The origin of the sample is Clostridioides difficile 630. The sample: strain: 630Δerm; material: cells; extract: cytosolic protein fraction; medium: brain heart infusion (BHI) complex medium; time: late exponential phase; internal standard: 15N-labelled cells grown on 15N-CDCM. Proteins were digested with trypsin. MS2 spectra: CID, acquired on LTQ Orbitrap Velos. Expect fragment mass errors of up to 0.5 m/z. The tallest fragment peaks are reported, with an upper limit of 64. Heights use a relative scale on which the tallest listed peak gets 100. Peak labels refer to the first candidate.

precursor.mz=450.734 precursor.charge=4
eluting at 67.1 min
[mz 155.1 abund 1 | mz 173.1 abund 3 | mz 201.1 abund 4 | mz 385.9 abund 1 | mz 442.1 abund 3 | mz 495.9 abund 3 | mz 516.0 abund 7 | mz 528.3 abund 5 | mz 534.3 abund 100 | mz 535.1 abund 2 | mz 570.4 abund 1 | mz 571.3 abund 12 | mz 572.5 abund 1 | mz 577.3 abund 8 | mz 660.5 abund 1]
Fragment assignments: 516.0 y9^2+, 495.9 y13^3+, 534.3 y14^3+ +N[+0.9840], 577.3 y15^3+ +E, 201.1 b2 +AE, 173.1 a2, 571.3 y5-18 or y15-18^3+
Proposed sequence: AEN[+0.9840]GFHLPSKEEILSK [0.75]; alternatively other [0.25]
Observed mass: 1798.907 Da